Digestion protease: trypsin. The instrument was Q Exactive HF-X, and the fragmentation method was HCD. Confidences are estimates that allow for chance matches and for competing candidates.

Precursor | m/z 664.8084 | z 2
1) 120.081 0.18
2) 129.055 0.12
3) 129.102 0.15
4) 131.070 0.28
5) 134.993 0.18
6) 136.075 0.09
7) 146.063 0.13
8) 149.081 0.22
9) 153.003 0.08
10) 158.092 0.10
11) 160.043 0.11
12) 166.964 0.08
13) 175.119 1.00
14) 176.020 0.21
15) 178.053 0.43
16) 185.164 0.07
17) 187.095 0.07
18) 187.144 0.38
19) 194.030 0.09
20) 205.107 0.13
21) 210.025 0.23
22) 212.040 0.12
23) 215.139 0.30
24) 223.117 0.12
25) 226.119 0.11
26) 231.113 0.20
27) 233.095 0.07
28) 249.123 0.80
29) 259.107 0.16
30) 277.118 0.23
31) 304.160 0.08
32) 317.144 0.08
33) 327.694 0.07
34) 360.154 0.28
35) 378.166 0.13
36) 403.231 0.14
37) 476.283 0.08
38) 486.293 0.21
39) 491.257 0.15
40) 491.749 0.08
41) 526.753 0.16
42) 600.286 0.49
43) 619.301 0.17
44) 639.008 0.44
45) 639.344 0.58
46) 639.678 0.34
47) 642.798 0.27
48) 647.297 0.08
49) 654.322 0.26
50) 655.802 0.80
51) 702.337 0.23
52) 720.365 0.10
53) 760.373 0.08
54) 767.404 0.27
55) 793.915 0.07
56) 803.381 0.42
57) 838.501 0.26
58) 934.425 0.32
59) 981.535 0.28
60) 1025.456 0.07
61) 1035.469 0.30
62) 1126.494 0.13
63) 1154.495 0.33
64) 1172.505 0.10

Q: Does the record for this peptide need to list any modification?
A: Yes, it has carbamidomethylation on C6.

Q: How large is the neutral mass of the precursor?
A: 1327.602 Da, which is the difference m/z − 1.00728 multiplied by 2.

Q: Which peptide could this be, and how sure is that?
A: EFTMTC[+57.0215]RVER
Confidence: near certain
Other contenders: nothing close

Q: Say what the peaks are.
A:
* 120.081 = F immonium
* 158.092 = y(1)-NH3
* 175.119 = y(1)
* 233.095 = internal TM
* 249.123 = a(2)
* 259.107 = b(2)-H2O
* 277.118 = b(2)
* 304.160 = y(2)
* 360.154 = b(3)-H2O
* 378.166 = b(3)
* 403.231 = y(3)
* 526.753 = y(8)^2+
* 600.286 = y(9)^2+
* 655.802 = p-H2O^2+
* 702.337 = y(5)-NH3
* 803.381 = y(6)-NH3
* 934.425 = y(7)-NH3
* 1025.456 = b(8)
* 1035.469 = y(8)-NH3
* 1154.495 = b(9)

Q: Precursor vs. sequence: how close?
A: From the calculated m/z, 664.8079, an error of +0.7 ppm follows.